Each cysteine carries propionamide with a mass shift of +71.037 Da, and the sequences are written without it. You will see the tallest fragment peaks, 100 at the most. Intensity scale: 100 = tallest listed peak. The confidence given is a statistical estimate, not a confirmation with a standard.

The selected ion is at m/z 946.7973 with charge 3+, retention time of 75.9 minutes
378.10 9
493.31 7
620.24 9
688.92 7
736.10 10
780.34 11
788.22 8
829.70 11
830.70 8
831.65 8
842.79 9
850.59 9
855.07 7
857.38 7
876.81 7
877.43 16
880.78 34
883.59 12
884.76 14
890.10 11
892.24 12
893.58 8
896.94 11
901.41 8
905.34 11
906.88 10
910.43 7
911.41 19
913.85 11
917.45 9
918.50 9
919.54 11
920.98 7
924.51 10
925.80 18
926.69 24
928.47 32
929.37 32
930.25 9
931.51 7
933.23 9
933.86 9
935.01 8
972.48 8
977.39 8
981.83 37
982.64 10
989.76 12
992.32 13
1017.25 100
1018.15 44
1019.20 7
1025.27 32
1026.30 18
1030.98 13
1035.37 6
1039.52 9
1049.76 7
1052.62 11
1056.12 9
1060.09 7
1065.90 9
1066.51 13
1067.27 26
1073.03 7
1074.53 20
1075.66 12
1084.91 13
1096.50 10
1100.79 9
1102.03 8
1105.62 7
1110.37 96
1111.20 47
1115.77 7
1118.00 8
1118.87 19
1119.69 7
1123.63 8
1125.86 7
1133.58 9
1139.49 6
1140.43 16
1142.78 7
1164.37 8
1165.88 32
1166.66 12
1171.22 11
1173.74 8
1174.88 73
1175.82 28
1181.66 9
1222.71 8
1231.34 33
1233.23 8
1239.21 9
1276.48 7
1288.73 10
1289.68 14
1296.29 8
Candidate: M(+15.99)DDLESVASDLSAVLGSVSPIKDMQSK (prob. 99%)
Mods: oxidation on M1 | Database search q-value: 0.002
Ions assigned: {"493.31": "y4", "1276.48": "y12", "780.34": "y15^2", "880.78": "y17^2", "981.83": "y19^2", "1017.25": "y20^2", "1066.51": "y21^2", "1110.37": "y22^2", "1174.88": "y23^2", "1231.34": "y24^2", "1288.73": "y25^2", "378.10": "b3", "620.24": "b5", "877.43": "b8", "1173.74": "b23^2", "1239.21": "b24^2", "788.22": "b7-H2O"}

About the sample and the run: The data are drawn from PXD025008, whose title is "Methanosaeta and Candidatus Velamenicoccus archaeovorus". Experimental condition: run type: fraction series; organism: Methanosaeta and Candidatus Velamenicoccus archaeovorus (enrichment culture); material: cells; medium: methanogenic medium with limonene as carbon source; fraction: gel slice 01. enzyme=trypsin. MS2 spectra: CID, acquired on LTQ Orbitrap Velos. Low-resolution MS/MS; allow 0.5 m/z on fragment masses.